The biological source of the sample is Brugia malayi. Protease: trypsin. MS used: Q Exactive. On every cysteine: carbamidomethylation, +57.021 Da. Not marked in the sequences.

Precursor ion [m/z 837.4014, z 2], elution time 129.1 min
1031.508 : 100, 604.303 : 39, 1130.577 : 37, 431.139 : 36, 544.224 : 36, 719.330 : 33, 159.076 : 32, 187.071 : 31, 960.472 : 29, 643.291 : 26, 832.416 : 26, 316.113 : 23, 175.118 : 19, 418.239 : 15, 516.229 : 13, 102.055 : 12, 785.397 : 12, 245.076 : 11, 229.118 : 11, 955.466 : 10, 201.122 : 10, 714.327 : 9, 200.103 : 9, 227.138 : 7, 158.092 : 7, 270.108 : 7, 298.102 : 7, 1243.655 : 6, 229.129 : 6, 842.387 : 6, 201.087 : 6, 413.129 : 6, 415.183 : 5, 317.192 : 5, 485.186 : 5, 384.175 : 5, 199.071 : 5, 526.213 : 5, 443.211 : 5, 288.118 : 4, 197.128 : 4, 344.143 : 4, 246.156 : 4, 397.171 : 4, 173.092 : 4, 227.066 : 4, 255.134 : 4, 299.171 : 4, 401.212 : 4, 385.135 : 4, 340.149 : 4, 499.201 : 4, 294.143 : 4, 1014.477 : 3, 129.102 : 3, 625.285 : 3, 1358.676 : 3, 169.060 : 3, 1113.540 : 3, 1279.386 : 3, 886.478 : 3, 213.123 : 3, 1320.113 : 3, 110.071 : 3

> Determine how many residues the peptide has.
It contains 16 residues.

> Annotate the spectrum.
102.055 = immonium E; 158.092 = y1-NH3; 159.076 = a2; 169.060 = b2-H2O; 173.092 = internal-TA; 175.118 = y1; 187.071 = b2; 200.103 = internal-AQ; 201.087 = internal-AE; 201.122 = internal-DL-CO; 227.066 = internal-ED-H2O; 229.118 = internal-DL; 229.129 = y2-NH3; 245.076 = internal-ED; 246.156 = y2; 288.118 = a3; 298.102 = b3-H2O; 299.171 = internal-VAQ; 316.113 = b3; 317.192 = y3; 401.212 = y4-NH3; 413.129 = b4-H2O; 415.183 = internal-IDGE; 418.239 = y4; 431.139 = b4; 516.229 = a5; 526.213 = b5-H2O; 544.224 = b5; 604.303 = y6; 625.285 = b6-H2O; 643.291 = b6; 714.327 = b7; 719.330 = y7; 832.416 = y8; 842.387 = b8; 955.466 = b9; 960.472 = y9; 1014.477 = y10-NH3; 1031.508 = y10; 1113.540 = y11-NH3; 1130.577 = y11; 1243.655 = y12; 1358.676 = y13

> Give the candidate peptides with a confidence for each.
- DAEDLVAQIDGETAAR (0.99)

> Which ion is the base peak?
At m/z 1031.508 the ion is y10, which denotes the last 10 residues (AQIDGETAAR), charge 1+.

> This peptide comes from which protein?
Myosin heavy chain (Q04009), residues 1234 to 1249 (not unique: other genes encoding it, 2).

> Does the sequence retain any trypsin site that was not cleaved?
Missed sites: 0.